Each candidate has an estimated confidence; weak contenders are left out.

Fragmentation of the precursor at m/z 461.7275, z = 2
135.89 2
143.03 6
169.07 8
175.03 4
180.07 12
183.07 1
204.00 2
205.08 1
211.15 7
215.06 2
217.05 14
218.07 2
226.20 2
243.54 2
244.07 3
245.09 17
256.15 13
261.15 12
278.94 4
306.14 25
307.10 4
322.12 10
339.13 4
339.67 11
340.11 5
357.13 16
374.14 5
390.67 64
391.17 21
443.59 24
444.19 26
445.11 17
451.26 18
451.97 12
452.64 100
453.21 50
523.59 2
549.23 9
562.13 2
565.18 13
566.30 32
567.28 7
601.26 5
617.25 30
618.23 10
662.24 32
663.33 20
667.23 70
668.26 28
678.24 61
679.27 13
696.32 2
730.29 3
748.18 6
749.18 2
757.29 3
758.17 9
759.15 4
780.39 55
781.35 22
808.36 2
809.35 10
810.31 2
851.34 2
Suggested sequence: IMLQDM[+15.9949]R
Est. probability: 80%
Other contenders: IM[+15.9949]LQDMR - 15%
Too few site-determining ions to place the modification firmly.
Source protein: General transcription and DNA repair factor IIH subunit TFB2 (TFB2, Q02939) | Observed mass: 921.440 Da
Fragment annotation (first sequence):
135.89 2 unassigned
143.03 6 unassigned
169.07 8 unassigned
175.03 4 y1
180.07 12 unassigned
183.07 1 unassigned
204.00 2 unassigned
205.08 1 unassigned
211.15 7 unassigned
215.06 2 unassigned
217.05 14 a2
218.07 2 unassigned
226.20 2 unassigned
243.54 2 unassigned
244.07 3 unassigned
245.09 17 b2
256.15 13 unassigned
261.15 12 unassigned
278.94 4 unassigned
306.14 25 unassigned
307.10 4 unassigned
322.12 10 y2
339.13 4 unassigned
339.67 11 y5++
340.11 5 b3-H2O
357.13 16 unassigned
374.14 5 unassigned
390.67 64 unassigned
391.17 21 unassigned
443.59 24 unassigned
444.19 26 unassigned
445.11 17 unassigned
451.26 18 unassigned
451.97 12 unassigned
452.64 100 p-H2O++
453.21 50 unassigned
523.59 2 unassigned
549.23 9 unassigned
562.13 2 unassigned
565.18 13 y4
566.30 32 unassigned
567.28 7 unassigned
601.26 5 b5
617.25 30 unassigned
618.23 10 unassigned
662.24 32 unassigned
663.33 20 unassigned
667.23 70 unassigned
668.26 28 unassigned
678.24 61 y5
679.27 13 y5 isotope
696.32 2 unassigned
730.29 3 b6-H2O
748.18 6 b6
749.18 2 b6 isotope
757.29 3 unassigned
758.17 9 unassigned
759.15 4 unassigned
780.39 55 unassigned
781.35 22 unassigned
808.36 2 unassigned
809.35 10 y6
810.31 2 y6 isotope
851.34 2 unassigned

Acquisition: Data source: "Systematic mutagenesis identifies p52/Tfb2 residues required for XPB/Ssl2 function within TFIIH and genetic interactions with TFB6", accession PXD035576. organism=Saccharomyces cerevisiae. Sample conditions: material: Rad3-protein A immunoprecipitate (TFIIH) from whole-cell extract; medium: CSM minus leucine; extract: IgG pull-down, TEV elution, trypsin digest. Proteolytic enzyme: trypsin. Spectra from Orbitrap Eclipse. Fragments were measured at unit resolution, so match them within 0.5 m/z.